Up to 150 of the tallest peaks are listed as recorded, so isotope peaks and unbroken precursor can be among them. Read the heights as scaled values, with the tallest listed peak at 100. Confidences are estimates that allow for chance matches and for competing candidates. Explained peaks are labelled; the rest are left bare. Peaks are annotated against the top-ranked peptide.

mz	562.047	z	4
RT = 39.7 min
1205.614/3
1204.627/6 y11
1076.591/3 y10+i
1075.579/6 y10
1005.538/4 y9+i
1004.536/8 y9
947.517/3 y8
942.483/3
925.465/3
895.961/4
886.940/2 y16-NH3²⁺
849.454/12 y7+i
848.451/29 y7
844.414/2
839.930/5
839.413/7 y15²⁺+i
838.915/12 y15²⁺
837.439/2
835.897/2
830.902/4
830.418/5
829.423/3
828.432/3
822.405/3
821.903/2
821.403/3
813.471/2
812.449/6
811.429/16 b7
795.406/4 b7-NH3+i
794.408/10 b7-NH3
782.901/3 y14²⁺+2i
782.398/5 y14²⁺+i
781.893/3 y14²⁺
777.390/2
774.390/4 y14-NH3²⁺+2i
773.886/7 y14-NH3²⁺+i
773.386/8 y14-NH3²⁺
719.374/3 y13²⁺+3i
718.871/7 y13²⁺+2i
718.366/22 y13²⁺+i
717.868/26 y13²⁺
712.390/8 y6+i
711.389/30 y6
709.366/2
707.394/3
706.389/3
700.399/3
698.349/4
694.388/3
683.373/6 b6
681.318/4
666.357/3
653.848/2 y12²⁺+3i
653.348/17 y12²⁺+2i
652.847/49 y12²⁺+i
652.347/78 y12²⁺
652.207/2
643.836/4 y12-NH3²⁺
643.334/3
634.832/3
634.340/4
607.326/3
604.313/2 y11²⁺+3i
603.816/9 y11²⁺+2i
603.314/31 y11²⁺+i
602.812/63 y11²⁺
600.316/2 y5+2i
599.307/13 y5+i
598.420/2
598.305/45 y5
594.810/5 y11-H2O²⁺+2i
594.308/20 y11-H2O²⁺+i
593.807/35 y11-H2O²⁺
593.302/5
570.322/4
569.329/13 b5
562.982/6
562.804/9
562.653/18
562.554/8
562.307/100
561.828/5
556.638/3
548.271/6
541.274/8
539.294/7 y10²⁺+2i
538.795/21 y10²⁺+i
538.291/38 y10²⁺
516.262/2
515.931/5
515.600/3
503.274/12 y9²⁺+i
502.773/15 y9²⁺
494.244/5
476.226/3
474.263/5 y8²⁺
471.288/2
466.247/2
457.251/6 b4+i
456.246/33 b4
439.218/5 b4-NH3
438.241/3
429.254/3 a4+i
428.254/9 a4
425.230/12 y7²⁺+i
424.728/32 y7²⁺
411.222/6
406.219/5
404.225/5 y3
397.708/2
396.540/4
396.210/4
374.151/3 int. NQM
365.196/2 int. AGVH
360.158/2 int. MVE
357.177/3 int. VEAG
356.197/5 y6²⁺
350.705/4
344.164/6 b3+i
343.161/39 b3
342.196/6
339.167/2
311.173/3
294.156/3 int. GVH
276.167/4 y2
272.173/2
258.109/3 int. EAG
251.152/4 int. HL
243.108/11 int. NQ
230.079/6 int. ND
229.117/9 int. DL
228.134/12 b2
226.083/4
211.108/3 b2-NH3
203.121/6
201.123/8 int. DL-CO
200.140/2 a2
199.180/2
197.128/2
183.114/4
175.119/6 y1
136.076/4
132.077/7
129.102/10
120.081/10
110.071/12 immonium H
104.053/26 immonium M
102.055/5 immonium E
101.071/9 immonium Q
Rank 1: INDLINQMVEAGVHLGHQTR - very strong
Mods: none
Elemental formula: C95H157N31O30S
Explained intensity: 73%
Bond coverage: 17 of 19
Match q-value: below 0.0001
Protein match: Small ribosomal subunit protein uS2 (rpsB, B2UPX6)
Residues: 2-21
Taxon: Akkermansia muciniphila
Precursor neutral mass: 2244.159 Da
Order not fixed by the main ion series: I1-N2, G16-H17

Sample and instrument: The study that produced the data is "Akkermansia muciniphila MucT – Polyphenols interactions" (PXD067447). The biological material was derived from Akkermansia muciniphila ATCC BAA-835. Experimental condition: strain: MucT (ATCC BAA-835); material: cells; medium: basal medium; treatment: vehicle control; time: 12 h. The sample was digested using trypsin. Spectra were recorded on Orbitrap Exploris 480 using HCD fragmentation.